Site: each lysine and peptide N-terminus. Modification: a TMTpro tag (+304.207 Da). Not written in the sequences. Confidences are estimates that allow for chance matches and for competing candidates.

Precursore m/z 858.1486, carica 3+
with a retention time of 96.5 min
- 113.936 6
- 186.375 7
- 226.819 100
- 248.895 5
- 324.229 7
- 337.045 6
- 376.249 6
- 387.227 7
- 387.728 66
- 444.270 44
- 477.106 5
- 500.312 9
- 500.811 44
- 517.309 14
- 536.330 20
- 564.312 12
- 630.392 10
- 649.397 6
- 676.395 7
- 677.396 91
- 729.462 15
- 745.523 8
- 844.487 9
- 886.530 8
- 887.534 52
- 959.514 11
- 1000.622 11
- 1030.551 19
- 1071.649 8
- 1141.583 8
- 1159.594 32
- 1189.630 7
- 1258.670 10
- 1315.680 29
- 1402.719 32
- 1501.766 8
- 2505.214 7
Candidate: AMGLPLLAVSGVEADDVIGTLAR
Estimated confidence: firm
Modifications: only the fixed ones; Elemental formula: C107[13C]7H195N27[15N]2O35S; Precursor mass error: -1.0 ppm; Cleavages seen: 16 of 22; Measured neutral mass: 2571.424 Da; Order not fixed by the main ion series: M2-G3, P5-L6, G19-R23
Interpreted peaks: int(LPL) = 324.23 | b1 = 376.25 | y5 = 517.31 | b3 = 564.31 | y6 = 630.39 | a4 = 649.40 | b4 = 677.40 | y7 = 729.46 | y8 = 844.49 | b6 = 887.53 | y9 = 959.51 | b7 = 1000.62 | y10 = 1030.55 | b8 = 1071.65 | y11-H2O = 1141.58 | y11 = 1159.59 | y12 = 1258.67 | y13 = 1315.68 | y14 = 1402.72

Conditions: The digest was prepared with trypsin. Measured on Orbitrap Fusion Lumos.